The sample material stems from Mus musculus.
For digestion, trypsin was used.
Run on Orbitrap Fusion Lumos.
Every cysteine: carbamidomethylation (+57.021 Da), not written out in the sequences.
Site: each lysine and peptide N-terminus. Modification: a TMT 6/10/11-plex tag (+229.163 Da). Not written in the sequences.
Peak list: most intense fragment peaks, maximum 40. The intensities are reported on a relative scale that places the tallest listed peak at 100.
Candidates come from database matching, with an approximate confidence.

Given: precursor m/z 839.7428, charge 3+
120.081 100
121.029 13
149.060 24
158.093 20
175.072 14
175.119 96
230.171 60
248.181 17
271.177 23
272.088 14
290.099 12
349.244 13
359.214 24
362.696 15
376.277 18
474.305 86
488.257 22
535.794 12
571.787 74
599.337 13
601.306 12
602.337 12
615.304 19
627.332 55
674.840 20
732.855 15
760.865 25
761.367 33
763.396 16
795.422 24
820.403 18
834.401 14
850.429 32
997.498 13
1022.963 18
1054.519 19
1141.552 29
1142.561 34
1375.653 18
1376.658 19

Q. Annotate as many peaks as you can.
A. y1 = 175.12 | y4 = 474.31 | y7 = 763.40 | y8 = 850.43 | y9 = 997.50 | y10 = 1054.52 | y11 = 1141.55 | y13 = 1375.65 | b1 = 359.21 | b2 = 488.26 | b8 = 1142.56 | b8 2+ = 571.79 | b9 2+ = 615.30 | b10 = 1376.66 | b12 2+ = 760.87 | b13 2+ = 834.40 | y1-NH3 = 158.09 | y2-NH3 = 271.18 | b3-NH3 = 627.33 | b4-NH3 2+ = 362.70 | b5-NH3 = 795.42 | int(SS) = 175.07 | int(SDS-H2O) = 272.09 | int(SDS) = 290.10 | imm F = 120.08 | cleaved tag = 230.17 | b12 2+ isotope = 761.37

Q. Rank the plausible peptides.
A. EERPAQSDSFSGFSSSDSVLR
Confidence: 99%
Also possible: -

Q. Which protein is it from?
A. Raftlin-2 (Rftn2, Q8CHX7), residues 461 to 481.

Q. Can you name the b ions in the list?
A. b1, b2, b8, b9, b10, b12 and b13.

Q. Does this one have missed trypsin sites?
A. The peptide contains none.

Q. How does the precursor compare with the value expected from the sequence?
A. m/z calculated: 839.7400. Resulting error: +3.3 ppm.